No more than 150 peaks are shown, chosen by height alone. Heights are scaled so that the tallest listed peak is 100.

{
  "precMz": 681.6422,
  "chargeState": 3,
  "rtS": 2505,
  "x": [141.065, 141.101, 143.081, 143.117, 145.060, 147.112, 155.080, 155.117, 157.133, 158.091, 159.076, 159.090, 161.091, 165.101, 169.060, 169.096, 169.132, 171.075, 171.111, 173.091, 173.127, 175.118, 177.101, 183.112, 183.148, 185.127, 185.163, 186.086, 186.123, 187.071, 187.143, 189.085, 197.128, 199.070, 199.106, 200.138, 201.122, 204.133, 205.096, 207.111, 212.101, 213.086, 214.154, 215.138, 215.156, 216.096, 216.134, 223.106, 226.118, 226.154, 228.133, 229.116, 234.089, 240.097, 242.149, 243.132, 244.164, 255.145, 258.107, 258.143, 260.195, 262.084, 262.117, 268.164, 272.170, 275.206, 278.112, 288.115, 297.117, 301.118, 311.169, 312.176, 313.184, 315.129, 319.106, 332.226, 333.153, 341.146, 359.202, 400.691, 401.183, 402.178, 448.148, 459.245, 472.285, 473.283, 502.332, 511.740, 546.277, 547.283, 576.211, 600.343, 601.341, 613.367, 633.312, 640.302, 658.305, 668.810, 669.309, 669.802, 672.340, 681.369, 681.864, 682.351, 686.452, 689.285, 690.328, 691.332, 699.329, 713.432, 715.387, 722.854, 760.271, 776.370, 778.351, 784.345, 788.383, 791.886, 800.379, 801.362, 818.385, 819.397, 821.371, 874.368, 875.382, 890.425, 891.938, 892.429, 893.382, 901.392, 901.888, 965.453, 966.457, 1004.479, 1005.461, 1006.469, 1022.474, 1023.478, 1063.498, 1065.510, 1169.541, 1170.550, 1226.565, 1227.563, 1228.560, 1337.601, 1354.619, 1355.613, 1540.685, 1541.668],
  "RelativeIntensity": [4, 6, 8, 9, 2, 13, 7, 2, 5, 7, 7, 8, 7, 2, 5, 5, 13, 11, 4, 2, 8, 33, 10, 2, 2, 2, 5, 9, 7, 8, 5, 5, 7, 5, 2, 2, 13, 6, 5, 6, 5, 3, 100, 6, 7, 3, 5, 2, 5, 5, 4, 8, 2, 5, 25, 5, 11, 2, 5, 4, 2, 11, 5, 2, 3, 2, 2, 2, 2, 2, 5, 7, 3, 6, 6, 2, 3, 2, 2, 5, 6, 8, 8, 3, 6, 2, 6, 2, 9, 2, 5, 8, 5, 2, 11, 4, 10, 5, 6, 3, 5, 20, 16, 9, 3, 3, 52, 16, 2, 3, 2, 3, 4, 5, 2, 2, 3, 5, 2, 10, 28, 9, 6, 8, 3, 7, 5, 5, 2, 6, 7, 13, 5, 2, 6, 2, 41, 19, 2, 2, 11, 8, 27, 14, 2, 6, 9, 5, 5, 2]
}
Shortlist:
1. [Carbamidomethyl]-ALC[Carbamidomethyl]TGEQGFGFQGSSFHR, 70%
Interpreted peaks: 214.154 a_2, 690.328 y_6, 1022.474 y_9, 175.118 y_1, 818.385 y_7, 1226.565 y_11, 242.149 b_2, 1023.478 y_9 13C, 691.332 y_6 13C, 1227.563 y_11 13C, 965.453 y_8, 633.312 y_5, 1169.541 y_10, 262.084 int. C[Carbamidomethyl]T, 801.362 y_7-NH3, 177.101 int. GF-CO, 1354.619 y_12, 546.277 y_4, 186.086 int. QG, 402.178 b_3, 448.148 int. C[Carbamidomethyl]TGE, 1170.550 y_10 13C, 874.368 b_8, 187.071 int. GE, 312.176 y_2, 215.156 a_2 13C, 159.076 int. TG, 158.091 y_1-NH3, 901.888 y_16++ 13C, 901.392 y_16++, 821.371 y_15++, 669.309 y_12-H2O++ 13C, 315.129 int. GEQ, 1337.601 y_12-NH3, 319.106 int. C[Carbamidomethyl]TG, 401.183 y_7-NH3++, 668.810 y_12-H2O++, 240.097 int. EQ-H2O, 205.096 int. GF, 1540.685 y_14, 1355.613 y_12 13C, 966.457 y_8 13C, 400.691 y_7-H2O++, 258.107 int. EQ, 169.060 int. GE-H2O, 262.117 int. GFG, 141.065 int. TG-H2O, 459.245 y_3, 689.285 b_6, 333.153 int. QGF, 234.089 int. C[Carbamidomethyl]T-CO, 1228.560 y_11 13C2, 288.115 int. TGE, 145.060 int. GS, 297.117 int. GEQ-H2O, 511.740 y_9++, 800.379 y_7-H2O, 547.283 y_4 13C

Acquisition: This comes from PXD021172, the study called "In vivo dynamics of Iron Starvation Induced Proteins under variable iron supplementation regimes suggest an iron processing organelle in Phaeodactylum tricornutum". The sample derives from Phaeodactylum tricornutum. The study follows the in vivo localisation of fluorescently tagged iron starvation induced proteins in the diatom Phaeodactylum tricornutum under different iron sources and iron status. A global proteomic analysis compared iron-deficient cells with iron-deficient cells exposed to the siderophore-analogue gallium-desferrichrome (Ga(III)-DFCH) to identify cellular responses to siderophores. Enzymatic digestion was performed using trypsin. Mass spectrometer used: Q Exactive Plus.